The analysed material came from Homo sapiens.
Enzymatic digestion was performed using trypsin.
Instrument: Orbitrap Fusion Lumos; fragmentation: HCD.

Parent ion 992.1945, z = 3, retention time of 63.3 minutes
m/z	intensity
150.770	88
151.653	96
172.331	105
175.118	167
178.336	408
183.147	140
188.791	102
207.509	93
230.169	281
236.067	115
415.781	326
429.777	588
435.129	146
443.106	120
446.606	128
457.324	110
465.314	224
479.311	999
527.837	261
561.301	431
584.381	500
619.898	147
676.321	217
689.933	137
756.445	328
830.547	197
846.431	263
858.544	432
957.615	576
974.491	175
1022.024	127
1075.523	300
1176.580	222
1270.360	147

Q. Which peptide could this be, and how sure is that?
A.
* [TMT6plex]-DK[TMT6plex]GVVPLAGTDGETTTQGLDGLSER (99%)

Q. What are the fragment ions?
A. {"175.118": "y1+ +R", "561.301": "y5+", "676.321": "y6+ +D", "846.431": "y8+ +GL", "974.491": "y9+ +Q", "1176.580": "y11+ +TT", "858.544": "b4+", "429.777": "b4++", "957.615": "b5+ +V", "479.311": "b5++", "527.837": "b6++ +P", "584.381": "b7++ +L", "619.898": "b8++ +A", "756.445": "b11++ +GTD", "689.933": "b10-H2O++", "830.547": "a4+", "230.169": "whole tag"}

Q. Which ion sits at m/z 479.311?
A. Ion b5++ is the peak at m/z 479.311: the first 5 residues (DKGVV), charge 2+.

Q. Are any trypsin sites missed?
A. Cleavage did not occur after K2; the total is 1.

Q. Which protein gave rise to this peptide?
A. Fructose-bisphosphate aldolase C (ALDOC, P09972), residues 110 to 134.

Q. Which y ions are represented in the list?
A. y1, y5, y6, y8, y9 and y11.